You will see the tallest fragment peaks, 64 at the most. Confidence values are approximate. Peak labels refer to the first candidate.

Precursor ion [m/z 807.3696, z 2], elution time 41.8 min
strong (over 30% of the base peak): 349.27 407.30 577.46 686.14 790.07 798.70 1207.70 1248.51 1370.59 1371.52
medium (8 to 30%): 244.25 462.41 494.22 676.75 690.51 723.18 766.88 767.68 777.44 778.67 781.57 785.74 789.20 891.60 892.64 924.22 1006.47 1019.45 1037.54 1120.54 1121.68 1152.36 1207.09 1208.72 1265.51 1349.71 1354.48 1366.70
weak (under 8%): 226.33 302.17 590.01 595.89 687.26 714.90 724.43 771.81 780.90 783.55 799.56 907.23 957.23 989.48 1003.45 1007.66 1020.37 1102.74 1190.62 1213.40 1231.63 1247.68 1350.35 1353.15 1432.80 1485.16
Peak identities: 349.27 y3 | 462.41 y4 | 577.46 y5 | 690.51 y6 | 777.44 y7 | 891.60 y8 | 1006.47 y9 | 1120.54 y10 | 1207.70 y11 | 1370.59 y12 | 686.14 y12 2+ | 244.25 b2 | 407.30 b3 | 494.22 b4 | 723.18 b6 | 924.22 b8 | 1037.54 b9 | 1152.36 b10 | 1265.51 b11 | 1366.70 b12 | 989.48 y9-NH3 | 1102.74 y10-H2O | 1190.62 y11-NH3 | 226.33 b2-H2O | 907.23 b8-NH3 | 1019.45 b9-H2O | 1247.68 b11-H2O | 1248.51 b11-NH3 | 1349.71 b12-NH3 | 798.70 parent-H2O 2+ | 892.64 y8 M+1 | 1007.66 y9 M+1 | 1121.68 y10 M+1 | 1208.72 y11 M+1 | 1371.52 y12 M+1
Possible peptides:
  NEYSNDNSLDLTTK (firm, 99%)
Mods: none
Chemical formula: C66H104N18O29
Calculated mass: 1612.7217 Da
Precursor error: +1.9 ppm
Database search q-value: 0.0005
From protein: Small subunit ribosomal protein S1 (SAMN02745229_03722, A0A1M6EGE7)
Observed mass: 1612.725 Da

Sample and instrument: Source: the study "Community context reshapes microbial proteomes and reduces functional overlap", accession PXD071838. Seven gut bacterial species were grown in YCFA medium with wheat straw fiber or fructose as single cultures, pairwise cultures and four-member consortia to test how community partners reshape each species' proteome. Cell pellets and culture supernatants were profiled by GeLC-MS/MS or fractionated shotgun proteomics. Proteolysis was carried out with trypsin. Ions fragmented via CID. Fragment m/z values are accurate only to about 0.5.